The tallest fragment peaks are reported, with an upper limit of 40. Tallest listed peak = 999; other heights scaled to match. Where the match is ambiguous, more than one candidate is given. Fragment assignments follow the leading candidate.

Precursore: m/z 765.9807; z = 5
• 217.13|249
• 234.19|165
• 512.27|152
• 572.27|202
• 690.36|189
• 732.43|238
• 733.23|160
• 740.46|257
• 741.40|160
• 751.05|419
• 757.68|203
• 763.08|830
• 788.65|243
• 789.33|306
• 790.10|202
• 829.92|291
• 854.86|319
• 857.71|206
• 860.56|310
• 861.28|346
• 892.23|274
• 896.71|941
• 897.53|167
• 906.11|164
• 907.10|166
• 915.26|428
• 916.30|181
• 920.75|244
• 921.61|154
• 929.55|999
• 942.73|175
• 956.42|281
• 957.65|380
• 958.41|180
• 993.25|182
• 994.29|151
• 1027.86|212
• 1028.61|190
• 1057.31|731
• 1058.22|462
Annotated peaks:
- y(2), 234.19
- y(4), 512.27
- y(6), 740.46
- y(8), 956.42
- y(12)++, 732.43
- y(14)++, 857.71
- b(15)++, 892.23
- b(16)++, 942.73
- b(17)++, 993.25
- b(18)++, 1057.31
- b(19)+++, 751.05
- b(22)+++, 860.56
- b(24)+++, 957.65
- a(2) or y(2)-NH3, 217.13
- y(6) iso1, 741.40
Assignment: IMAEREDEELLRPVTTTQHLSEYKSELDFMSK
Assignment confidence: probable, 90%
Competing matches: none
Bonds covered: 11 of 31
Protein match: Titin (TTN, Q8WZ42)
Measured neutral mass: 3824.867 Da
Residues whose order the peaks leave open: I1-T15, S21-E22, Y23-K24, S25-E26, L27-D28, F29-M30, S31-K32

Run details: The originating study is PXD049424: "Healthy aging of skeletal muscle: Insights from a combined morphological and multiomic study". The sample derives from Homo sapiens. Sample details: material: skeletal muscle biopsy; clinical group: healthy (no neuromuscular disorder); extract: whole tissue protein lysate, tryptic digest. Cleavage enzyme: trypsin. MS instrument: Orbitrap Fusion Lumos | fragmentation: HCD. Fragment masses are of low resolution, good to about 0.5 m/z.